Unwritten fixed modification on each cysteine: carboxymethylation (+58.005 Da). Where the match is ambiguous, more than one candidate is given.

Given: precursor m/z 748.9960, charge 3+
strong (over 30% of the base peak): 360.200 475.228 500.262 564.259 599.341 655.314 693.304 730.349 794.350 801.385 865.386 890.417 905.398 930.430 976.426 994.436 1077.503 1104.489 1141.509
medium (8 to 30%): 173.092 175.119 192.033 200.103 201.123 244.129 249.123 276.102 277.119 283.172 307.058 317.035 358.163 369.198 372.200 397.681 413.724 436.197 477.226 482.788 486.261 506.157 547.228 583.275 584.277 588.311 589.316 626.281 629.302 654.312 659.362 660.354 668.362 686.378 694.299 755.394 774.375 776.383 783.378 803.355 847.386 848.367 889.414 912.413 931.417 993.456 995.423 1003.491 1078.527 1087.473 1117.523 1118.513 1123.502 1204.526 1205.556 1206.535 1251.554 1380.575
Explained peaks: none made
Peptide candidates: unassigned

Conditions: The sample comes from Mytilus edulis. Gel bands reduced with DTT, alkylated with iodoacetic acid, trypsin digested; nano-LC on Acclaim PepMap C18, 3 h 2-35% acetonitrile gradient; Orbitrap Fusion, MS1 120,000 resolution, HCD MS2 at top speed. Cleaved with trypsin. The mass spectrometer was Orbitrap Fusion.